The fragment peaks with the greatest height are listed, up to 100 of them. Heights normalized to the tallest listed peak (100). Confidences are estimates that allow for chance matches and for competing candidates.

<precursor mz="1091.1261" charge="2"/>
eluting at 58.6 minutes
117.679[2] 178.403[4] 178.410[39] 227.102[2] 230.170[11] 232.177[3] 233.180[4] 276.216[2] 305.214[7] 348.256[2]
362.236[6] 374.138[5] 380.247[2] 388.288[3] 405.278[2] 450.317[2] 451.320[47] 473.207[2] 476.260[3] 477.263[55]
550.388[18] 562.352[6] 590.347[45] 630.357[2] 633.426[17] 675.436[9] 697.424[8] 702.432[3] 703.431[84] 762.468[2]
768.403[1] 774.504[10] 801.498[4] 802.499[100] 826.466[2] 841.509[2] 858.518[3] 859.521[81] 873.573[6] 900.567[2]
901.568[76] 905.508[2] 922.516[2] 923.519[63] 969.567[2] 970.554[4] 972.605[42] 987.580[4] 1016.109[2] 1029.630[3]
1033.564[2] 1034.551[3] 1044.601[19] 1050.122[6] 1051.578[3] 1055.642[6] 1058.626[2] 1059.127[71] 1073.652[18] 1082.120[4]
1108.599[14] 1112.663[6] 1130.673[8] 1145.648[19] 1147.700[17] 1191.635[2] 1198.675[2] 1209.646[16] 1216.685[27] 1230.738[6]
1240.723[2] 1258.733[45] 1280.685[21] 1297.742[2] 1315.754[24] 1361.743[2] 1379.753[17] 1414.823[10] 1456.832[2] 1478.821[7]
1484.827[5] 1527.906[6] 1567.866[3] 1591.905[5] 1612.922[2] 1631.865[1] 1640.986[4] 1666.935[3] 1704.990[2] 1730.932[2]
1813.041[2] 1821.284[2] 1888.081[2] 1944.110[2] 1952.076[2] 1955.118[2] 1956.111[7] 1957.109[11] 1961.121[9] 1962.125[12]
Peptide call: [TMTpro]-GDILVVATGQPEM[Oxidation]VK[TMTpro]
Confidence: secure, 99%
PTMs: a TMTpro tag on the N-terminus, oxidation on M13 and a TMTpro tag on K15 | Share of listed intensity explained: 85% | Bond coverage: 14 of 14 | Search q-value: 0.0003 | From protein: C-1-tetrahydrofolate synthase, cytoplasmic (MTHFD1, P11586) | Protein positions: 209-223 | Measured neutral mass: 2180.238 Da | Order taken from the database: none
Fragment matches:
y1	451.320
y2	550.388
y3	697.424
y4	826.466
y5	923.519
y6	1051.578
y7	1108.599
y8	1209.646
y9	1280.685
y10	1379.753
y11	1478.821
y12	1591.905
y13	1704.990
b1	362.236
b2	477.263
b3	590.347
b4	703.431
b5	802.499
b6	901.568
b7	972.605
b8	1073.652
b9	1130.673
b10	1258.733
b12	1484.827
b13	1631.865
b14	1730.932
y3-CH4SO	633.426
y4-CH4SO	762.468
y5-CH4SO	859.521
y5-H2O	905.508
y6-CH4SO	987.580
y6-H2O	1033.564
y6-NH3	1034.551
y7-CH4SO	1044.601
y8-CH4SO	1145.648
y8-H2O	1191.635
y9-CH4SO	1216.685
y10-CH4SO	1315.754
y10-H2O	1361.743
y11-CH4SO	1414.823
y12-CH4SO	1527.906
y13-CH4SO	1640.986
b8-H2O	1055.642
b9-H2O	1112.663
b10-H2O	1240.723
b13-CH4SO	1567.866
b14-CH4SO	1666.935
a3	562.352
a4	675.436
a5	774.504
a6	873.573
a10	1230.738
a12	1456.832
precursor-CH4SO²⁺	1059.127
precursor-H2O²⁺	1082.120
int. PE	227.102
int. PEM[Oxidation]	374.138
int. PEM[Oxidation]V	473.207
intact tag	305.214

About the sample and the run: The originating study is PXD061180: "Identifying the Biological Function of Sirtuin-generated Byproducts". The sample under study is from Homo sapiens. Recorded for this sample: strain: HCT116; material: cell lysate; extract: soluble fraction after 48-58 °C heat gradient; multiplexed treatments: water control, O-acetyl-ADP-ribose, ADP-ribose, nicotinamide, NAD, AMP (1 mM each). The digesting enzyme was trypsin. Fragmentation was carried out by HCD, with Orbitrap Fusion Lumos as the instrument.